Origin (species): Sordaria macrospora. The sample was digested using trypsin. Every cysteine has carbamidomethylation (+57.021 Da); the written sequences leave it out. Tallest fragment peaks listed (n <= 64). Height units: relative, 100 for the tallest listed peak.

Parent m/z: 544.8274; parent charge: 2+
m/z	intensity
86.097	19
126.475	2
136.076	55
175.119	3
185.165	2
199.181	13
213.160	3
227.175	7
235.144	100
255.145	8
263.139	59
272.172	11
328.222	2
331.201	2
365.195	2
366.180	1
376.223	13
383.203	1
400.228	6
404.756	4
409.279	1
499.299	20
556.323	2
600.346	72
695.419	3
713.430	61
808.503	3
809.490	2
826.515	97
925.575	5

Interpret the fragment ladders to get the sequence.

The precursor at m/z 544.8274 with charge 2+ has a neutral mass of 1087.640 Da.

Series: y; read from: C-terminus; start: water plus a proton (19.018):
y1 175.119: +156.101 = R
y2 272.172: +97.053 = P
y3 400.228: +128.056 = Q
y4 499.299: +99.071 = V
y5 600.346: +101.047 = T
y6 713.430: +113.084 = L/I
y7 826.515: +113.085 = L/I
y8 925.575: +99.060 = V
From the final y ion to the full peptide (MH+): 163.07 = Y

b ions read from the N-terminal end; the starting point is a proton (1.007):
b2 263.139: +262.132 = a gap, perhaps V + Y
b3 376.223: +113.084 = L/I

Spectrum assigned to YVLLTVQPR (calc. 1087.639 Da). These steps cannot tell L from I.

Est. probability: 99%
Labelled peaks: y1 175.119; y2 272.172; y3 400.228; y4 499.299; y5 600.346; y6 713.430; y7 826.515; y8 925.575; b2 263.139; b3 376.223; y2-NH3 255.145; y3-NH3 383.203; y6-H2O 695.419; y7-H2O 808.503; y7-NH3 809.490; y7-H2O(2+) 404.756; a2 235.144; VL-CO internal 185.165; LL-CO internal 199.181; VL internal 213.160; LL internal 227.175; LLT internal 328.222; Imm-L/I 86.097; Imm-Y 136.076